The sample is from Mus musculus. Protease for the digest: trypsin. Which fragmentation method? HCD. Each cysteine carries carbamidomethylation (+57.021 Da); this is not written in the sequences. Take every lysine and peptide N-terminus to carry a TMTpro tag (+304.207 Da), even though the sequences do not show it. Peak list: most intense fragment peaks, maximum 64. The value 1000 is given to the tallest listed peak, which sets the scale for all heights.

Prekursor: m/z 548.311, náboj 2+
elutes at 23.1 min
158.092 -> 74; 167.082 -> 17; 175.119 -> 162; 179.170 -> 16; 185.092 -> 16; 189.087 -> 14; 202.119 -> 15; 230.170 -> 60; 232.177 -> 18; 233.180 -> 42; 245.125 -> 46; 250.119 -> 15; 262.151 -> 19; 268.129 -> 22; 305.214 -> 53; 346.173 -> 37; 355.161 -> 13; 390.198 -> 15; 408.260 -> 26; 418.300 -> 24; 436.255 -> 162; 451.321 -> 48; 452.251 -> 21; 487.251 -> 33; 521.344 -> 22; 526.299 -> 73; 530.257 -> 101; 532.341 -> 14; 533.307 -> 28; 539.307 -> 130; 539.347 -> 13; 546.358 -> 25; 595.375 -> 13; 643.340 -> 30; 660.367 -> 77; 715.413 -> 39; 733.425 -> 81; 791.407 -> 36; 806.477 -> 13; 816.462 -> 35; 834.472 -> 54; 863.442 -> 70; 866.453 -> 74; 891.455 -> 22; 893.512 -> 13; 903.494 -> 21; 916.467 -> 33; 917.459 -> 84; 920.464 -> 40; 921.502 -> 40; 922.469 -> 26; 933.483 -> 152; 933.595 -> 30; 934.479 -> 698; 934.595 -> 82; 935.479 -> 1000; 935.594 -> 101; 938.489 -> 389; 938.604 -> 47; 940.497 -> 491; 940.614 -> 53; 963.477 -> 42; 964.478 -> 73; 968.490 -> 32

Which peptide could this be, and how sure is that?
MLPSTSR
Estimated probability: 85%

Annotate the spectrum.
158.092 -> y1-NH3, 175.119 -> y1, 245.125 -> y2-NH3, 262.151 -> y2, 305.214 -> intact tag, 346.173 -> y3-NH3, 408.260 -> a1, 436.255 -> b1, 521.344 -> a2, 530.257 -> y5-NH3, 539.307 -> parent-H2O^2, 643.340 -> y6-NH3, 660.367 -> y6, 715.413 -> b4-H2O, 733.425 -> b4, 806.477 -> a5, 816.462 -> b5-H2O, 834.472 -> b5, 893.512 -> a6, 903.494 -> b6-H2O, 921.502 -> b6